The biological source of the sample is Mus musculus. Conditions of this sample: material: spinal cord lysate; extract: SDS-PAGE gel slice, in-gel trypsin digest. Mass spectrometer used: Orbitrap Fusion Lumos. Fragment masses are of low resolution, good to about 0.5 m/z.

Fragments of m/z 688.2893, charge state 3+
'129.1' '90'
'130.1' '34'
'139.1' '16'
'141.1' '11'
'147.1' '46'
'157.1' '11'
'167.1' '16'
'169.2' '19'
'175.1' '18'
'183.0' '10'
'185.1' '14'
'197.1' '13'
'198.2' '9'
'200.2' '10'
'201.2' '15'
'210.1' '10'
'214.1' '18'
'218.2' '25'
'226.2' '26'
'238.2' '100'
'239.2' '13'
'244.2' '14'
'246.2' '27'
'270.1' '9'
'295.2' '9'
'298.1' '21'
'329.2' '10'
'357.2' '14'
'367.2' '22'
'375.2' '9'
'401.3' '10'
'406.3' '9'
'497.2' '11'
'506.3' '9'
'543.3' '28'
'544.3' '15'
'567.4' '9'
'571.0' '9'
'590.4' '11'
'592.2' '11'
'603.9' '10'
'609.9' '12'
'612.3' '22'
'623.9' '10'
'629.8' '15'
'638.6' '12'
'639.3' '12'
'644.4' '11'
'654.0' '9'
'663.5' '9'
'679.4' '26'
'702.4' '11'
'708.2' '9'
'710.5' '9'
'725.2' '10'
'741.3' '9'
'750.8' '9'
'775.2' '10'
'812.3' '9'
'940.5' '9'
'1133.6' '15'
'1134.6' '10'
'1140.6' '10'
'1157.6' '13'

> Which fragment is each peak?
y1-18 at 129.1, y1 at 147.1, b2-98 at 167.1, b3-98 at 238.2, y2 at 246.2, y3-18 at 357.2, b4-98 at 367.2, y3 at 375.2, y10-98(2+) at 506.3, y5 at 543.3, b6-98 at 592.2, y11(2+) at 603.9, y6-98 at 612.3, y12-98(2+) at 638.6, y6 at 710.5

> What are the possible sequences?
* S(ph)PAEPKS(ph)PAEAKS(ph)PAEVK - 99%

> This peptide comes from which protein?
Neurofilament heavy polypeptide (Nefh, P19246), residues 685 to 702.

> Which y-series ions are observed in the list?
y1, y2, y3, y5, y6 and y11.

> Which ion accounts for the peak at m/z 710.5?
You are looking at y6 at m/z 710.5, which corresponds to the last 6 residues (SPAEVK), charge 1+.

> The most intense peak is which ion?
The ion b3-98 accounts for m/z 238.2: the first 3 residues (SPA), charge 1+ after loss of phosphoric acid.